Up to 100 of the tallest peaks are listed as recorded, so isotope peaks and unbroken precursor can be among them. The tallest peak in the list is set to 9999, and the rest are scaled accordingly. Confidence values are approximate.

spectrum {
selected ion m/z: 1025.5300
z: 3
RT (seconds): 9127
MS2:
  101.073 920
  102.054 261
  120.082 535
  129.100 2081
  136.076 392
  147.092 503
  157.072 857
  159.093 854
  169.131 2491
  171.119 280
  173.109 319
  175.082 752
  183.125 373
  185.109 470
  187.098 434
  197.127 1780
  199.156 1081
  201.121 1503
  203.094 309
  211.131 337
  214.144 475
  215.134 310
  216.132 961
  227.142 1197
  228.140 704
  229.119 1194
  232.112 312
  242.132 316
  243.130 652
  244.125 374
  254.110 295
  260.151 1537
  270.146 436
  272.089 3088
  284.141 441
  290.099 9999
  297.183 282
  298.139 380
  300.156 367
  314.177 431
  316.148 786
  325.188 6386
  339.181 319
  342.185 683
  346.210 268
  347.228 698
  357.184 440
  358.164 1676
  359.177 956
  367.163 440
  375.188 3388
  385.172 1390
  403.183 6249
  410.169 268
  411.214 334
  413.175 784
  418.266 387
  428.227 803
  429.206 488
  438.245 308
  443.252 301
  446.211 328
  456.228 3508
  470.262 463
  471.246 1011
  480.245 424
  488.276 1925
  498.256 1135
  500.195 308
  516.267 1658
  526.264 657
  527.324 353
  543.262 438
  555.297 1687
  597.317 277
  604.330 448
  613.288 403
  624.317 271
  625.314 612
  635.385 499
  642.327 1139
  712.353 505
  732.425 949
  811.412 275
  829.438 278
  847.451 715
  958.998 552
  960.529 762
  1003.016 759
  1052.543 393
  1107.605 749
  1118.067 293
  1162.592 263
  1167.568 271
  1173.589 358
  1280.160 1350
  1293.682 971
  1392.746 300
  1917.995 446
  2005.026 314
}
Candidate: SSDLLPVQMVSPEGELVWFLDKDAASKL
Confidence: confident
Close rivals: none in contention
Modifications: none; Formula: C139H220N32O44S; Calculated monoisotopic mass: 3073.5682 Da; Precursor error: -0.0 ppm; Explained intensity: 59%; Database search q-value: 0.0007; Protein's organism: Solanum tuberosum
Fragment ions: 102.054 (E immonium) | 120.082 (F immonium) | 159.093 (W immonium) | 201.121 (y4-17^2) | 272.089 (b3-18) | 290.099 (b3) | 298.139 (internal-SDL-18) | 300.156 (internal-GEL) | 316.148 (internal-SDL) | 325.188 (internal-PVQ) | 347.228 (y3) | 359.177 (internal-VQM) | 375.188 (a4) | 385.172 (b4-18) | 403.183 (b4) | 418.266 (y4) | 456.228 (internal-PVQM) | 498.256 (b5-18) | 516.267 (b5) | 555.297 (internal-PVQMV) | 604.330 (y6) | 625.314 (internal-PEGELV) | 642.327 (internal-PVQMVS) | 732.425 (y7) | 829.438 (y8-18) | 847.451 (y8) | 960.529 (y9) | 1003.016 (y18^2) | 1052.543 (y19^2) | 1107.605 (y10) | 1118.067 (y20^2) | 1173.589 (y21-17^2) | 1280.160 (y23^2) | 1293.682 (y11) | 1392.746 (y12) | 1917.995 (y17) | 2005.026 (y18)

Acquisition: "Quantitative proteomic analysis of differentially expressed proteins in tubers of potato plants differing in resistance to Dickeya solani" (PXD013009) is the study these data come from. Sample species: Solanum tuberosum. Conditions of this sample: material: tuber tissue. Enzymatic digestion was performed using trypsin. The spectra were recorded on Q Exactive.